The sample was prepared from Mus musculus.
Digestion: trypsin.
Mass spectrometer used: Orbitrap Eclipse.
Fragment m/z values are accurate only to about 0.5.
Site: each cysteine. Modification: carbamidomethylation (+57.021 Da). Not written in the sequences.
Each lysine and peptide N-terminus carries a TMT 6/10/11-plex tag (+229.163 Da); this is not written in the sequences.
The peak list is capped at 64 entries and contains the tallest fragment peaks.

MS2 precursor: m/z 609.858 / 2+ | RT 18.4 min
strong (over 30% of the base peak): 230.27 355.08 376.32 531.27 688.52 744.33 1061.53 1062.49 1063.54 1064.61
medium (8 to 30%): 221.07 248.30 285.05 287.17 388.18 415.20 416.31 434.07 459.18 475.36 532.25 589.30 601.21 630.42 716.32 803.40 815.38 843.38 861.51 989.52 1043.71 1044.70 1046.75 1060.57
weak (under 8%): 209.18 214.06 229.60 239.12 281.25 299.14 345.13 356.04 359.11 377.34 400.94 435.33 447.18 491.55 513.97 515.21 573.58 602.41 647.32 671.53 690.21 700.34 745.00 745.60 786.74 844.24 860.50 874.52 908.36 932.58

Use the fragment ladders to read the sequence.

The precursor ion at m/z 609.858 carries charge 2+, so its neutral mass is 1217.701 Da.

From the C-terminus, the y series, with water plus one proton (19.018) as its origin:
y1 376.32: +357.30 = K(+229.16)
y2 475.36: +99.04 = V
y3 589.30: +113.94 = N
y4 688.52: +99.22 = V
y5 803.40: +114.88 = D
y6 932.58: +129.18 = E
Subtracting the last y ion from MH+: 286.13 = G with the terminal +229.16

b ladder, read from the N-terminal end, beginning with a proton (1.007):
b1 287.17: +286.16 = G with the terminal +229.16
b2 416.31: +129.14 = E
b3 531.27: +114.96 = D
b4 630.42: +99.15 = V
b5 744.33: +113.91 = N
b6 843.38: +99.05 = V
The gap from the last b ion to the whole peptide (MH+, less water) is 357.32, which corresponds to K(+229.16)

So the match is GEDVNVK, and its mass works out to 1217.702 Da.

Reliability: 0.99
Ions assigned:
ion	m/z
b1+	287.17
y1+	376.32
y1+ M+1	377.34
a2+	388.18
b2+	416.31
y2+	475.36
b3+	531.27
b3+ M+1	532.25
y3+	589.30
parent-H2O++	601.21
b4+	630.42
y4-NH3+	671.53
y4+	688.52
b5+	744.33
y5+	803.40
b6+	843.38
b6+ M+1	844.24
y6+	932.58